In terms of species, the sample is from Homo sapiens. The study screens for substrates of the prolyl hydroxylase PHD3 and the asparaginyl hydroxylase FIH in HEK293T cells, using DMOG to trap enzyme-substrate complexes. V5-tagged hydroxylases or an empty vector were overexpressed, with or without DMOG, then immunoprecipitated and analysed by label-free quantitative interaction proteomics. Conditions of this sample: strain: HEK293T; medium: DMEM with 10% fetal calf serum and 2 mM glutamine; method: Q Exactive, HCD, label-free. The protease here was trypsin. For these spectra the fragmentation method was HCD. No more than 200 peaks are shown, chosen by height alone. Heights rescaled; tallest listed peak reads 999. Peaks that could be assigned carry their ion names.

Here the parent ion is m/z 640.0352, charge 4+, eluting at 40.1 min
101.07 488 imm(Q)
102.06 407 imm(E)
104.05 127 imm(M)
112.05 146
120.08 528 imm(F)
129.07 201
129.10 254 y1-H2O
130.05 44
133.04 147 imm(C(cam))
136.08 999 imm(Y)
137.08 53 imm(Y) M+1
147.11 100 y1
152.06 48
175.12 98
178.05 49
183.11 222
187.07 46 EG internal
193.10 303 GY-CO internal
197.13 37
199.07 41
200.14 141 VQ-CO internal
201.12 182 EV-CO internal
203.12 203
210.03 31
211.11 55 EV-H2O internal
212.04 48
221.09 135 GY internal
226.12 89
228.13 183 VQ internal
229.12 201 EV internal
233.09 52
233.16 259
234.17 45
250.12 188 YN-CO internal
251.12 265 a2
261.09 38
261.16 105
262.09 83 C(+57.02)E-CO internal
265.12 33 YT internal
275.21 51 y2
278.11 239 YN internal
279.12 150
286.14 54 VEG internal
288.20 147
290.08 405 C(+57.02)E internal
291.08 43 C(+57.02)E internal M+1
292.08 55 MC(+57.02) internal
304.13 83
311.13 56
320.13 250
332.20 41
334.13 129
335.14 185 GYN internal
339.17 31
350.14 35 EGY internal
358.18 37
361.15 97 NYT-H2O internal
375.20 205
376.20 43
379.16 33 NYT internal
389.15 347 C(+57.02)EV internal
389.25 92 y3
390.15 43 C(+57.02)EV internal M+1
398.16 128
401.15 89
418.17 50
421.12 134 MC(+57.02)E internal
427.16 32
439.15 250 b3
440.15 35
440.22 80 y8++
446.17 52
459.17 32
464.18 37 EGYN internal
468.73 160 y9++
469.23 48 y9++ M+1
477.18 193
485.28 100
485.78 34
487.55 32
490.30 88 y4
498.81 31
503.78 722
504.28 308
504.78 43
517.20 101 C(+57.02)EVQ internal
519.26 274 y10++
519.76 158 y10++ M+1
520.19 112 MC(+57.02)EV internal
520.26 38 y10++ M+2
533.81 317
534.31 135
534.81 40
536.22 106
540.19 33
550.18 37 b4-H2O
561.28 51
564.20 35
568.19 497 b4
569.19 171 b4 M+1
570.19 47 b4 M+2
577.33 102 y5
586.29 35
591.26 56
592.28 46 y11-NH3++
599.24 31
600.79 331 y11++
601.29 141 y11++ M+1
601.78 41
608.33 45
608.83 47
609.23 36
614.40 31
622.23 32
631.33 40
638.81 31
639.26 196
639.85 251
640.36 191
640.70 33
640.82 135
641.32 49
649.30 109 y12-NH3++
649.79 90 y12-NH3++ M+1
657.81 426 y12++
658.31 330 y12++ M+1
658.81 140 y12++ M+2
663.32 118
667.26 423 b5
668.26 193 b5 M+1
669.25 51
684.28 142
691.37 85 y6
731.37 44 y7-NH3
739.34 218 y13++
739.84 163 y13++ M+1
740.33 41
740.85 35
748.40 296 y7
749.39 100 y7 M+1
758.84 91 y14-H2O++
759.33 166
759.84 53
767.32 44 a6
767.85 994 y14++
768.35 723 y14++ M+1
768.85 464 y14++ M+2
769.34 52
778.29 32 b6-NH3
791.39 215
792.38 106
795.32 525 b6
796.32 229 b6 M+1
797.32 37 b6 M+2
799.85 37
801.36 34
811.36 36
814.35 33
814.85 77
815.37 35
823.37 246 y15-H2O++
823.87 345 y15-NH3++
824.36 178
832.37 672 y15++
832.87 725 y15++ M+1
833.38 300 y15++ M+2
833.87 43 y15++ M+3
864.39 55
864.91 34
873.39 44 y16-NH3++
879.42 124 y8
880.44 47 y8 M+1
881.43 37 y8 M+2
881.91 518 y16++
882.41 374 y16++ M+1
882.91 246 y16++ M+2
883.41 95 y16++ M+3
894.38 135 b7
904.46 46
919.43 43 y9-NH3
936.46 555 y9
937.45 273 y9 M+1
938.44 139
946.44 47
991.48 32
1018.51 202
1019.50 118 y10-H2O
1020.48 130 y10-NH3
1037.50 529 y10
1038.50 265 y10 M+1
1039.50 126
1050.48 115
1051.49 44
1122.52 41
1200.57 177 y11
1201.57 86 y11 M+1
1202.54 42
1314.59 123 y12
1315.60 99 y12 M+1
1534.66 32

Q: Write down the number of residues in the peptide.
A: Residue count: 22.

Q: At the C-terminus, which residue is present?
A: Lysine, i.e. K.

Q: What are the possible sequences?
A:
1. FMC(+57.02)EVQVEGYNYTGMGNSTNKK (99%)

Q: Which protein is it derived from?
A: ATP-dependent RNA helicase A (DHX9, Q08211), residues 34 to 55.

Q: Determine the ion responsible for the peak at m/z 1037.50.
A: That's y10 at m/z 1037.50, in other words the last 10 residues (TGMGNSTNKK), charge 1+.

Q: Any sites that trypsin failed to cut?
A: The chain stayed uncut after K21, which makes 1.

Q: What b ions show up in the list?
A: b3, b4, b5, b6 and b7.